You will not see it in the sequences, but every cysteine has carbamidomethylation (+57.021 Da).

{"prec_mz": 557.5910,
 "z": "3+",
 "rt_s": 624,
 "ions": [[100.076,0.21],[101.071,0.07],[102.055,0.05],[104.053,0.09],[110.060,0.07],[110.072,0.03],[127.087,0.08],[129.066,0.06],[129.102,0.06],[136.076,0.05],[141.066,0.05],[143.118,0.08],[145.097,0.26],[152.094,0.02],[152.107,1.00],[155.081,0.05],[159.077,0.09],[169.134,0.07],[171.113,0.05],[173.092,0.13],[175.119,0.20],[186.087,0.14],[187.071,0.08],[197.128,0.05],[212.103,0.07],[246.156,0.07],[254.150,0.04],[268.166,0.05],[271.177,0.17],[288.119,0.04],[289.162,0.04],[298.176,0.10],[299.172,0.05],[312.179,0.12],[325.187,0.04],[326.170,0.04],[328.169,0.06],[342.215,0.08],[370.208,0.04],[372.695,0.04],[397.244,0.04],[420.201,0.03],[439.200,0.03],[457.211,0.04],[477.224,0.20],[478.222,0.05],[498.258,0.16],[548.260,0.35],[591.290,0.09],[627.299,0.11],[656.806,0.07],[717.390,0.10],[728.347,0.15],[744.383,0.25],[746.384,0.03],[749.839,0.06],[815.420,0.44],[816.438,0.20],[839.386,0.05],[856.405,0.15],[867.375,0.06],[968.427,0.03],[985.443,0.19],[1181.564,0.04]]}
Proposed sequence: ATGEMK(cr)EQTEWHR (99%)
Mods: crotonylation on K6
Calculated mass: 1669.7519 Da
Precursor mass error: -0.4 ppm
Intensity explained: 33%
Bonds covered: 10 of 12
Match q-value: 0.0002
Precursor neutral mass: 1669.751 Da
Residues whose order the peaks leave open: A1-T2, G3-E4
Peak identities: 175.119: y1; 312.179: y2; 498.258: y3; 627.299: y4; 728.347: y5; 856.405: y6; 985.443: y7; 1181.564: y8; 591.290: y8++; 656.806: y9++; 749.839: y11++; 173.092: b2; 839.386: y6-NH3; 420.201: y6-NH3++; 968.427: y7-NH3; 155.081: b2-H2O; 212.103: b3-H2O; 145.097: a2; 288.119: TGE internal; 439.200: EMK(cr)-H2O internal; 457.211: EMK(cr) internal; 101.071: imm(Q); 102.055: imm(E); 104.053: imm(M); 110.072: imm(H)

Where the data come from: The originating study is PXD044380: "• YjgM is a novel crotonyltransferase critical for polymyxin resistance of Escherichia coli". This one is from Escherichia coli. Recorded for this sample: material: whole-cell protein; genotype: wild type; extract: crotonyl-lysine peptide enrichment. The protease used was trypsin. Fragmentation was carried out by HCD, with Q Exactive as the instrument.